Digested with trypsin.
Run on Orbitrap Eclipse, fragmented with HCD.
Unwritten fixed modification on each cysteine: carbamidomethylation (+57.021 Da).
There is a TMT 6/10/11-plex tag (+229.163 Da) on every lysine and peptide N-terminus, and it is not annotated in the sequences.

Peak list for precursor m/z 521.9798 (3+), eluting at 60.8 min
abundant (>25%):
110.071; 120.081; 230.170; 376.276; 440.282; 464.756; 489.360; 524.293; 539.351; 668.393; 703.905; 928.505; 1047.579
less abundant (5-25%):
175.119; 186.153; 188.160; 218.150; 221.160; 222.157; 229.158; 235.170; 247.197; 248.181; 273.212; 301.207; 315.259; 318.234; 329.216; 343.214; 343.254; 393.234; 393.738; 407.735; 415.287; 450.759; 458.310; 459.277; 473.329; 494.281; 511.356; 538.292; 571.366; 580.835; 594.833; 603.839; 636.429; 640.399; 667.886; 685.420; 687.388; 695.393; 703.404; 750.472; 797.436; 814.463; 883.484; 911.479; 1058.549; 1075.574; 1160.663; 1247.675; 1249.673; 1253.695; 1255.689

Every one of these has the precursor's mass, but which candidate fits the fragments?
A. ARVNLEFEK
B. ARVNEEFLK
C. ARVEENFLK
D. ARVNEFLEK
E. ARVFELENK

C. The b and y ion matches total 4 for A, 10 for B, 15 for C, 4 for D and 4 for E.

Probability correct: 99%
Fragment matches:
376.276 y1
489.360 y2
636.429 y3
750.472 y4
301.207 b1
229.158 b2(2+)
685.420 b4
343.214 b4(2+)
814.463 b5
407.735 b5(2+)
928.505 b6
464.756 b6(2+)
1075.574 b7
538.292 b7(2+)
594.833 b8(2+)
440.282 b2-NH3
539.351 b3-NH3
668.393 b4-NH3
797.436 b5-NH3
911.479 b6-NH3
1058.549 b7-NH3
273.212 a1
1047.579 a7
120.081 immonium F
230.170 whole tag